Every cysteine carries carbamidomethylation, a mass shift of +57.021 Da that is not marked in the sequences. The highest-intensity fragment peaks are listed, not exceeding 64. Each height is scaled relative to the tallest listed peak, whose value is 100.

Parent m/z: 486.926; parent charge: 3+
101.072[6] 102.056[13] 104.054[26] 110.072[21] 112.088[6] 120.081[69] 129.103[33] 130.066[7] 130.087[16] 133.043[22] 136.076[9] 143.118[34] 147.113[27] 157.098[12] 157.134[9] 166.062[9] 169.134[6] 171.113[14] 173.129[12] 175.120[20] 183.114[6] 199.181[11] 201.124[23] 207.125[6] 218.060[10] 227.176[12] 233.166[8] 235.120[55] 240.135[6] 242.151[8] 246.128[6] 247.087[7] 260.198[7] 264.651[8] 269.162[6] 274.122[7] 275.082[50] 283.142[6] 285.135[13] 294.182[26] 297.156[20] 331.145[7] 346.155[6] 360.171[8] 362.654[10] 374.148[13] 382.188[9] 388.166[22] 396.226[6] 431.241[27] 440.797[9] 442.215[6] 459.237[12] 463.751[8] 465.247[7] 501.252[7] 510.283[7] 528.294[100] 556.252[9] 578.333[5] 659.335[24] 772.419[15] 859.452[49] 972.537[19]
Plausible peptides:
1) VGGCLLSLMPHFK, very high
Modifications: only the fixed ones | Elemental formula: C66H107N17O16S2 | Intensity explained: 73% | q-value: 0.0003 | Source protein: Rho guanine nucleotide exchange factor 6 (ARHGEF6, Q15052) | Organism: Homo sapiens | Order taken from the database: V1-G2, G3-C4
Interpreted peaks: 528.294 -> y4; 120.081 -> imm. F; 235.120 -> internal PH; 275.082 -> internal GGC; 859.452 -> y7; 129.103 -> a2; 431.241 -> y3; 147.113 -> y1; 104.054 -> imm. M; 294.182 -> y2; 659.335 -> y5; 201.124 -> internal LS; 388.166 -> internal GGCL; 133.043 -> imm. C(cam); 110.072 -> imm. H; 972.537 -> y8; 130.087 -> y1-17; 772.419 -> y6; 285.135 -> internal HF; 374.148 -> b4; 227.176 -> internal LL; 157.098 -> b2; 173.129 -> internal LS-28; 199.181 -> internal LL-28; 218.060 -> internal GC; 382.188 -> internal PHF; 264.651 -> y4^2; 510.283 -> y4-18; 274.122 -> internal CL; 331.145 -> internal GCL; 346.155 -> a4; 246.128 -> internal CL-28; 207.125 -> internal PH-28; 183.114 -> internal LS-18

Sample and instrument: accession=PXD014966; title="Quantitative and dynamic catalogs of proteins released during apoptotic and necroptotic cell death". In terms of species, the sample is from Homo sapiens. Experimental condition: time: 1 h; method: label-free. Cleaved with trypsin. Fragmented using HCD.